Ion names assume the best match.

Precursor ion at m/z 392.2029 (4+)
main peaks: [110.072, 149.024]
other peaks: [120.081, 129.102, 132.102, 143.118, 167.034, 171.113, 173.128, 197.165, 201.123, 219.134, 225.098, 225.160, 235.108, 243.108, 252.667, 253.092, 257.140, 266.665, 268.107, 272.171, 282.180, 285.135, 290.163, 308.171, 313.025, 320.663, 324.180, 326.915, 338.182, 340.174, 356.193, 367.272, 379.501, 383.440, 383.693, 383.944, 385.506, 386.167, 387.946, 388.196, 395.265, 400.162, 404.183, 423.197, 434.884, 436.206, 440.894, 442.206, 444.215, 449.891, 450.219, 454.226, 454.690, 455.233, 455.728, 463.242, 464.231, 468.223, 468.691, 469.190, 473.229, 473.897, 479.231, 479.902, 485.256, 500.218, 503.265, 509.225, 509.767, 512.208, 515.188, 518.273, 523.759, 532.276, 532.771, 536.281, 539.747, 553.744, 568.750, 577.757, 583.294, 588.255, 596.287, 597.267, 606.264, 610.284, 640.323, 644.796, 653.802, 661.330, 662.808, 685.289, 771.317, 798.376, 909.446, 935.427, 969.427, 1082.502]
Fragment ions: 132.102 -> y1 +L, 219.134 -> y2 +S, 356.193 -> y3 +H, 503.265 -> y4 +F, 640.323 -> y5 +H, 320.663 -> y5^2, 509.225 -> y8^2 +DFD, 577.757 -> y9^2 +H, 385.506 -> y9^3, 423.197 -> y10^3 +L, 662.808 -> y11^2 +G, 442.206 -> y11^3, 479.902 -> y12^3 +L, 532.276 -> b9^2, 449.891 -> b11^3 +FH, 201.123 -> y2-18, 338.182 -> y3-18, 485.256 -> y4-18, 500.218 -> y8-18^2, 568.750 -> y9-18^2, 653.802 -> y11-18^2, 225.160 -> b2-17, 282.180 -> b3-17, 395.265 -> b4-17, 266.665 -> b5-17^2, 324.180 -> b6-17^2, 909.446 -> b8-17, 455.233 -> b8-17^2, 523.759 -> b9-17^2, 387.946 -> prec-17^4, 143.118 -> int LG-28, 171.113 -> int LG, 225.098 -> int HS, 253.092 -> int HD, 257.140 -> int HF-28, 285.135 -> int HF, 308.171 -> int GLH, 400.162 -> int HDF, 515.188 -> int HDFD, 110.072 -> immonium H, 120.081 -> immonium F, 388.196 -> prec-17^4 M+1
Candidates:
1) KLGLHDFDHFHSL, very strong
Mods: none | Precursor mass error: +2.4 ppm | Matched intensity: 56% | Protein: RNA 5'-monophosphate methyltransferase (BCDIN3D, Q7Z5W3)

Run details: The sample was taken from Homo sapiens. Precursor fragmentation: HCD.